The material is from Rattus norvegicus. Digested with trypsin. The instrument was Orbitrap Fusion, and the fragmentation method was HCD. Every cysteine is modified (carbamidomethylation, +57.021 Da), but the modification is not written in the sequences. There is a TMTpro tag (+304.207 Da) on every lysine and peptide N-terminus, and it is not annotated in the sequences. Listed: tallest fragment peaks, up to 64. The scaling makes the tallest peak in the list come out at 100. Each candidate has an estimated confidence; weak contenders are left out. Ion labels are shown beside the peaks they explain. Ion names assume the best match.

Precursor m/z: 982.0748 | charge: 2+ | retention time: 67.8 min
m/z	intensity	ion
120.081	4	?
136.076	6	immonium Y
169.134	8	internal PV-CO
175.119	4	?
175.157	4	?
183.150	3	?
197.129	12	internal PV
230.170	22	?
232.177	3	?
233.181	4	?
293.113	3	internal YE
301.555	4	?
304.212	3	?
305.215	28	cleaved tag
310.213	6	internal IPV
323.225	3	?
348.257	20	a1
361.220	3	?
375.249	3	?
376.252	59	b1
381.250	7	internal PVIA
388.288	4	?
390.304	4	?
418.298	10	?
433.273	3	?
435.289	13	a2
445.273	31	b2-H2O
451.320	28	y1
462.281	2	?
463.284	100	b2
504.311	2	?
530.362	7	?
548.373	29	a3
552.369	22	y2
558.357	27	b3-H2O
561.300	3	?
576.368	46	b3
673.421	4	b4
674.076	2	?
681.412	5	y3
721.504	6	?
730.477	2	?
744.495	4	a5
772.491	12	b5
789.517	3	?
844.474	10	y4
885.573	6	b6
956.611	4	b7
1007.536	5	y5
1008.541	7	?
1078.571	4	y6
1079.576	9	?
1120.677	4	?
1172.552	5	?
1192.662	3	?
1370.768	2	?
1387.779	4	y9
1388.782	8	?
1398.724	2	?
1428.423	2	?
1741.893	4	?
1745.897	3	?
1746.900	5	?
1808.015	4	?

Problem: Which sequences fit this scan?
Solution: ASIPVIAYYETK, confident

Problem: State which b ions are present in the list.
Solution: b1, b2, b3, b4, b5, b6 and b7.

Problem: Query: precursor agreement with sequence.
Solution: Calculation gives m/z 982.0734, hence an error of +1.4 ppm.

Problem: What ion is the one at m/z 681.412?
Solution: m/z 681.412 is assigned as y3, that is, the last 3 residues (ETK), charge 1+.

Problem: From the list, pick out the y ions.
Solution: y1, y2, y3, y4, y5, y6 and y9.